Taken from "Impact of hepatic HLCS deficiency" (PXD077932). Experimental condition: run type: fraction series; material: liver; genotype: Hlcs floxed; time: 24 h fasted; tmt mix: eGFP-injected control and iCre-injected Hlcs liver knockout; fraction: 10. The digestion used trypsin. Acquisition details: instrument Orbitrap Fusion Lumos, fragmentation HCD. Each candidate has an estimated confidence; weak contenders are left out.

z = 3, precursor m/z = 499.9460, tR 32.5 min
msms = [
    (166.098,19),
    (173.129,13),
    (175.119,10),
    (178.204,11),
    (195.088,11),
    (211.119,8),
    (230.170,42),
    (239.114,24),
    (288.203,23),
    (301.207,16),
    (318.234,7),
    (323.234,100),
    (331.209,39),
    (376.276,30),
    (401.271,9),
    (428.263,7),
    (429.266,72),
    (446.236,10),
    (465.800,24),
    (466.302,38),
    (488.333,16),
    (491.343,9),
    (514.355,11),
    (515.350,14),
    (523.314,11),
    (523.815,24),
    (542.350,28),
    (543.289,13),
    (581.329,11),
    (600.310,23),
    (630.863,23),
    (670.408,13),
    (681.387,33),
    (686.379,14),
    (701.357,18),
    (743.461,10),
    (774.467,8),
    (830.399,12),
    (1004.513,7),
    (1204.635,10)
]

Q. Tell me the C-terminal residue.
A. Lysine, symbol K.

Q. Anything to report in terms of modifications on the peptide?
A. Yes, the following: a TMT 6/10/11-plex tag on K11.

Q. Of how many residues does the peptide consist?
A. Its length is 11 residues.

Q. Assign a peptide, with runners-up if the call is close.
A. HTVDDGLDIRK(+229.16) (confidence 0.99)

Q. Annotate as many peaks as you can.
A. 211.119 a2; 230.170 tag ion; 239.114 b2; 323.234 y3²⁺; 376.276 y1; 465.800 y6²⁺; 515.350 y2-NH3; 523.314 y7²⁺; 743.461 y4-NH3

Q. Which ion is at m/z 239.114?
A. m/z 239.114, ion b2, the first 2 residues (HT), charge 1+.